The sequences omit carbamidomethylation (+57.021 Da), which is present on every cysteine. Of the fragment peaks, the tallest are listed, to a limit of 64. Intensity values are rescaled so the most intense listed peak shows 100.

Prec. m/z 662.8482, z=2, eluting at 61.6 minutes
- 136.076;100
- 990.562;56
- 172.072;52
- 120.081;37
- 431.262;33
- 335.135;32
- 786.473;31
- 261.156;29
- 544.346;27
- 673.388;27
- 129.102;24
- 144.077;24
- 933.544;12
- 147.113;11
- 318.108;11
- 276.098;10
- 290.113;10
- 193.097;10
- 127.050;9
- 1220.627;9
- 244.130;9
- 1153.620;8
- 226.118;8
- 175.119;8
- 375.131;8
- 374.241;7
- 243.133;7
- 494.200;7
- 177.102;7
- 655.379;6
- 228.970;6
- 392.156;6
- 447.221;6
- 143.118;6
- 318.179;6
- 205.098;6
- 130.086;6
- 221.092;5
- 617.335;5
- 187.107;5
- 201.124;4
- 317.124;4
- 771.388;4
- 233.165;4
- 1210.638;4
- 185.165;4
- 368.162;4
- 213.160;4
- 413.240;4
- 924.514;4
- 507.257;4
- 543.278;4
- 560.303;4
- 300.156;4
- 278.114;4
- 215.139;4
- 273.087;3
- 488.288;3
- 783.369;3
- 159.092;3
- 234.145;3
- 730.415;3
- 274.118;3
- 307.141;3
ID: NGYGFLELGLNK, high
Molecular formula: C61H93N15O18 | Calculated mass: 1323.6823 Da | Matched intensity: 82% | Cleavages seen: 11 of 11 | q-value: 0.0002 | Precursor neutral mass: 1323.682 Da | Order taken from the database: none
Marked peaks:
- 136.076;100 immonium Y
- 990.562;56 y9
- 172.072;52 b2
- 120.081;37 immonium F
- 431.262;33 y4
- 335.135;32 b3
- 786.473;31 y7
- 261.156;29 y2
- 544.346;27 y5
- 673.388;27 y6
- 129.102;24 y1-H2O
- 144.077;24 a2
- 933.544;12 y8
- 147.113;11 y1
- 318.108;11 b3-NH3
- 276.098;10 none
- 290.113;10 none
- 193.097;10 int. GY-CO
- 127.050;9 none
- 1220.627;9 none
- 244.130;9 y2-NH3
- 1153.620;8 y10
- 226.118;8 none
- 175.119;8 none
- 375.131;8 b4-NH3
- 374.241;7 y3
- 243.133;7 int. LE
- 494.200;7 none
- 177.102;7 int. GF-CO
- 655.379;6 y6-H2O
- 228.970;6 none
- 392.156;6 b4
- 447.221;6 int. GFLE
- 143.118;6 none
- 318.179;6 int. GFL
- 205.098;6 int. GF
- 130.086;6 y1-NH3
- 221.092;5 int. GY
- 617.335;5 none
- 187.107;5 none
- 201.124;4 none
- 317.124;4 b3-H2O
- 771.388;4 none
- 233.165;4 none
- 1210.638;4 y11
- 185.165;4 none
- 368.162;4 int. YGF
- 213.160;4 none
- 413.240;4 int. LELG
- 924.514;4 none
- 507.257;4 none
- 543.278;4 none
- 560.303;4 none
- 300.156;4 int. ELG
- 278.114;4 int. GYG
- 215.139;4 int. LE-CO
- 273.087;3 none
- 488.288;3 none
- 783.369;3 none
- 159.092;3 none
- 234.145;3 none
- 730.415;3 none
- 274.118;3 none
- 307.141;3 a3

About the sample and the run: The sample: organism: Metallosphaera javensis and Candidatus Micrarchaeota ARM-1; material: whole cells; treatment: co-culture with symbiont ARM-1. Proteins were digested with trypsin. Acquired on Orbitrap Exploris 480 with HCD.